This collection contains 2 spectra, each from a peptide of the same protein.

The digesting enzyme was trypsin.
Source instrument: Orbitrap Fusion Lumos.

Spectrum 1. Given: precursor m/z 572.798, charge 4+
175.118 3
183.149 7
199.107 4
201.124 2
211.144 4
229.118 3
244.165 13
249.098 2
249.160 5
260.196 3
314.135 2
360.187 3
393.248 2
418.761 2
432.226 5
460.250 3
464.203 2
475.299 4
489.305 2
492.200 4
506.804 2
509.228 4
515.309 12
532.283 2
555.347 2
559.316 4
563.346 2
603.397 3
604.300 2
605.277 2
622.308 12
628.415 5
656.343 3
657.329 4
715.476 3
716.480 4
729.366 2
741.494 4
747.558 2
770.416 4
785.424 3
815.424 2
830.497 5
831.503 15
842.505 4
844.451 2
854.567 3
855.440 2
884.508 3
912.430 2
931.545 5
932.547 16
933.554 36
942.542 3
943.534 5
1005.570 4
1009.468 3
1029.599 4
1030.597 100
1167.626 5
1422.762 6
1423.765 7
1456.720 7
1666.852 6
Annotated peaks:
244.165,y2 +PK
432.226,y4 +GM
844.451,y8
943.534,y9 +V
1167.626,y11 +HS
1456.720,y14 +SAM
785.424,y15²⁺ +I
1666.852,y16 +P
509.228,b4
622.308,b5 +L
360.187,b6²⁺ +P
460.250,b8²⁺ +IS
249.098,b2-NH3
492.200,b4-NH3
604.300,b5-H2O
605.277,b5-NH3
815.424,b7-NH3
Best candidate: QHGWLPISAMHSVADLLGMPK
Probability: 99%
Could also be: none close

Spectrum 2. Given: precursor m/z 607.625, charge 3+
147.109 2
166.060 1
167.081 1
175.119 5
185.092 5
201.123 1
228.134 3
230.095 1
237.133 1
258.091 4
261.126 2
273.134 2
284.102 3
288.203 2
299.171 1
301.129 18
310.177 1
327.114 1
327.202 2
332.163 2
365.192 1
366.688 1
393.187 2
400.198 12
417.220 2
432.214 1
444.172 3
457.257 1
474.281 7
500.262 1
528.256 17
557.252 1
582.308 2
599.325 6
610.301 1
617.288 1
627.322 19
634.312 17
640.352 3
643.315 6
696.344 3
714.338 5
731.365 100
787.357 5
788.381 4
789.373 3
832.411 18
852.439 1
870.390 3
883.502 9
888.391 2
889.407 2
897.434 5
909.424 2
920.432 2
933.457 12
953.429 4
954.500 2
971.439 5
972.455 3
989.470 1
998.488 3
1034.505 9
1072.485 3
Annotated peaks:
175.119,y1 +R
288.203,y2 +L
474.281,y3 +W
634.312,y4 +C(+57.02)
731.365,y5 +P
832.411,y6 +T
933.457,y7 +T
1034.505,y8 +T
301.129,b2 +YH
400.198,b3 +V
528.256,b4 +Q
627.322,b5 +V
787.357,b6 +C(+57.02)
457.257,y3-NH3
617.288,y4-NH3
714.338,y5-NH3
610.301,b5-NH3
870.390,b7-H2O
971.439,b8-H2O
1072.485,b9-H2O
273.134,a2
500.262,a4
599.325,a5
228.134,int. VQ
230.095,int. PC(+57.02)-CO
237.133,int. HV
258.091,int. PC(+57.02)
327.202,int. VQV
365.192,int. HVQ
444.172,int. PC(+57.02)W
557.252,int. PC(+57.02)WL
Best candidate: YHVQVC(+57.02)TTTPC(+57.02)WLR
Probability: 99%
Could also be: none close

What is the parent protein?
NADH dehydrogenase [ubiquinone] flavoprotein 2, mitochondrial (g.16260, A0A1B6FPB4, Cuerna arida).

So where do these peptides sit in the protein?
QHGWLPISAMHSVADLLGMPK (81-101), YHVQVCTTTPCWLR (122-135).

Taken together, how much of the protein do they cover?
35 out of 241 residues (15%).